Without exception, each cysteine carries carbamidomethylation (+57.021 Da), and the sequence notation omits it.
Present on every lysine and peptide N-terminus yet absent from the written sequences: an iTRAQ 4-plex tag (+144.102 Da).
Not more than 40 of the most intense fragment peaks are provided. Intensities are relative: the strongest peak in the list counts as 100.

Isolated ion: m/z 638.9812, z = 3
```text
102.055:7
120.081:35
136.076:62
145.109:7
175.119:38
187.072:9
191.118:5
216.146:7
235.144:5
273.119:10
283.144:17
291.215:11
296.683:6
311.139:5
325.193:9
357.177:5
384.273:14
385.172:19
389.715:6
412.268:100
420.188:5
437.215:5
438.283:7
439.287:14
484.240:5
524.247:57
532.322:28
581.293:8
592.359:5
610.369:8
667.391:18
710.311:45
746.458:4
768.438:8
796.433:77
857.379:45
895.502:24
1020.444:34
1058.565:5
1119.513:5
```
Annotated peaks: 102.055 [E immonium], 120.081 [F immonium], 136.076 [Y immonium], 145.109 [whole tag], 175.119 [y1], 187.072 [int. GE], 216.146 [b1], 273.119 [y2-NH3], 311.139 [y5-H2O^2], 384.273 [a3], 385.172 [int. PTGE], 412.268 [b3], 420.188 [y3-NH3], 437.215 [y3], 484.240 [int. PTGEV], 524.247 [y4], 581.293 [int. PVPTGE], 592.359 [b5-H2O], 610.369 [b5], 667.391 [b6], 710.311 [y6], 768.438 [a7], 796.433 [b7], 857.379 [y7], 895.502 [b8], 1020.444 [y8], 1058.565 [b9], 1119.513 [y9]
Suggested sequence: APVPTGEVYFADSFDR
Assignment confidence: firm
Alternative assignments: none
Chemical formula: C85[13C]3H127N20[15N]O27
Protein's organism: Mus musculus
Measured neutral mass: 1913.922 Da

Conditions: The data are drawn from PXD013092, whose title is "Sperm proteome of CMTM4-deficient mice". Sample species: Mus musculus. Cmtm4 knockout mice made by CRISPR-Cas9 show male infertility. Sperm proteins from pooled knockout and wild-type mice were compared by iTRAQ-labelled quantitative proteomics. Sample conditions: material: sperm; itraq mix: Cmtm4 knockout and wild type. Enzyme: trypsin. The instrument in this experiment was Q Exactive.